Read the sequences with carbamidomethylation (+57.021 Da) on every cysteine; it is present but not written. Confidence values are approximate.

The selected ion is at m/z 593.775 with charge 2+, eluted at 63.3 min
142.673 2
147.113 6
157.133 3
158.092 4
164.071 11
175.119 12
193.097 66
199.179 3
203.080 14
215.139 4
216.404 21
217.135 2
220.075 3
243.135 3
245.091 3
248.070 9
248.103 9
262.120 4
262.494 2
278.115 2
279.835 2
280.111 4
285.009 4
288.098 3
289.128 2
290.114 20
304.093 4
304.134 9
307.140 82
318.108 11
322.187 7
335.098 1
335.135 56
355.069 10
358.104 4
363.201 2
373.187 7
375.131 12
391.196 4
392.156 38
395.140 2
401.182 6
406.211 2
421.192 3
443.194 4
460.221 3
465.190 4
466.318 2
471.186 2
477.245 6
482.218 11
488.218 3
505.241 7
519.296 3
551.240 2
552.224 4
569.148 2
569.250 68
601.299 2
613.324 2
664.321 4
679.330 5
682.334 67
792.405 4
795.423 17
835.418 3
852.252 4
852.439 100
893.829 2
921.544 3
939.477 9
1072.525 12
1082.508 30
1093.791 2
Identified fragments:
- y1 +K, 147.113
- y2 +C, 307.140
- y3 +V, 406.211
- y4 +L, 519.296
- y5 +C, 679.330
- y6 +L, 792.405
- y7 +F, 939.477
- b2 +SC, 248.070
- b3 +F, 395.140
- y2-NH3, 290.114
- a2, 220.075
Proposed peptides:
1. SCFLCLVCK (prob. 99%)
PTMs: only the fixed ones
Share of listed intensity explained: 17%
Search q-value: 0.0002
Species: Bos taurus
Measured neutral mass: 1185.535 Da
Stretches of unproven order: S1-C2

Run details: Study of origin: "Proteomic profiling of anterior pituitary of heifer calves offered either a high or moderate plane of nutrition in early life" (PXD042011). The origin of the sample is Bos taurus. Sample details: material: anterior pituitary; time: 21 weeks of age. Proteins were proteolysed with trypsin. Acquired on Q Exactive HF with HCD.